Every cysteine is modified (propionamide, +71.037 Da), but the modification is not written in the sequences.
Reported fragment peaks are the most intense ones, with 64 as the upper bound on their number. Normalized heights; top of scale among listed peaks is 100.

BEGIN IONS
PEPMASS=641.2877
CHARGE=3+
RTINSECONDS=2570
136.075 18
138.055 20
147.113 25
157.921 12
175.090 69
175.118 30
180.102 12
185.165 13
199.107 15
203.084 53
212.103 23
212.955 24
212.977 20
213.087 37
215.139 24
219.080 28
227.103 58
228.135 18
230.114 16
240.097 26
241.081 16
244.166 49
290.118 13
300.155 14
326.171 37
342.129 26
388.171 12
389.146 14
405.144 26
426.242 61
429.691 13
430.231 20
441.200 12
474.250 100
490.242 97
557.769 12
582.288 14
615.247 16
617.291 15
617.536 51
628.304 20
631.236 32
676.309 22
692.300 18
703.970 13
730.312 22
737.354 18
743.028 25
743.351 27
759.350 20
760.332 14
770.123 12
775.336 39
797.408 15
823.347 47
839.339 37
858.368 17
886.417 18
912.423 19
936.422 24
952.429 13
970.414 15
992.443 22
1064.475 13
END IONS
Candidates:
- AM(ox)ADPEVQQIM(ox)SDPAMR 70%
- AM(ox)ADPEVQQIMSDPAM(ox)R 30%
Measured neutral mass: 1920.841 Da
Peak assignments, assuming the first: {"y4": 474.250, "y7": 823.347, "int PEV": 326.171, "b6": 631.236, "y1": 175.118, "b2": 219.080, "b4": 405.144, "int DPE": 342.129, "y8": 936.422, "y6": 676.309, "b7": 730.312, "y13 2+": 759.350, "b8": 858.368, "int PEVQQ": 582.288, "b3": 290.118, "y9": 1064.475, "int DPEV": 441.200}

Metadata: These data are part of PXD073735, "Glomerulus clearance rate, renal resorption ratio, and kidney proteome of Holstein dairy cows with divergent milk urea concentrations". The sample under study is from Bos taurus. Digestion: trypsin. Mass spectrometer used: Q Exactive HF.